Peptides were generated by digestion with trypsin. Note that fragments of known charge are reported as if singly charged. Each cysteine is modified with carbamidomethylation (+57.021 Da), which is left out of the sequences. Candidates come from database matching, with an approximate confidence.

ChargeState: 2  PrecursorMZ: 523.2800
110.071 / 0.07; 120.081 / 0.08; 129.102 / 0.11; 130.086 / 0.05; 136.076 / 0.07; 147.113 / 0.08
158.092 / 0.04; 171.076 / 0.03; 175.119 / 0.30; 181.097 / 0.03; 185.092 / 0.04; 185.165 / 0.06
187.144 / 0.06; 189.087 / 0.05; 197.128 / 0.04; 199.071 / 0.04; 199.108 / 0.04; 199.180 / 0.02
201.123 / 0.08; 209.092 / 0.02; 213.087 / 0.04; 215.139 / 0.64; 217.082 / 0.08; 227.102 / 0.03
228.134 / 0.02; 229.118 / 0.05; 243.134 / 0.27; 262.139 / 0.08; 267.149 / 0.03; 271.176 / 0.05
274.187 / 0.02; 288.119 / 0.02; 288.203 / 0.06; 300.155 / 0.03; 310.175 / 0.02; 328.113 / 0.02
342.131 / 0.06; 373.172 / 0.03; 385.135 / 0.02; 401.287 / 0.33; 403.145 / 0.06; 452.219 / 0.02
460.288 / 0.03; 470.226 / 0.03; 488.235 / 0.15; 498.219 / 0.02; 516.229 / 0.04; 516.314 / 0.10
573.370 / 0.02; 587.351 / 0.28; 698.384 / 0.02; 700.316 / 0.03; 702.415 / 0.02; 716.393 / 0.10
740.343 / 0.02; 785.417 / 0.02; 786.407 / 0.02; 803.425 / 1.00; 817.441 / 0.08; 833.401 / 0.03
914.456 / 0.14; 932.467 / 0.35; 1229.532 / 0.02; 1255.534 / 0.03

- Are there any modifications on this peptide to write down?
  None to report.

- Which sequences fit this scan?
  IESEADLIR, confident, 99%

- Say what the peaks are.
  y1 (175.119) | y2 (288.203) | y3 (401.287) | y4 (516.314) | y5 (587.351) | y6 (716.393) | y7 (803.425) | y8 (932.467) | b2 (243.134) | y1-NH3 (158.092) | y2-NH3 (271.176) | y6-H2O (698.384) | y7-H2O (785.417) | y8-H2O (914.456) | b7-H2O (740.343) | a2 (215.139) | internal-ES-CO (189.087) | internal-ES-H2O (199.071) | internal-DL-CO (201.123) | internal-ES (217.082) | internal-DL (229.118) | internal-SEA (288.119) | internal-ADL (300.155) | internal-SEAD (403.145)

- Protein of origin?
  SFRICE_007438 (SFRICE_007438, A0A2H1VQ17, Spodoptera frugiperda), residues 71 to 79; the same sequence is also encoded elsewhere (other genes: 2).

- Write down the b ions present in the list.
  b2.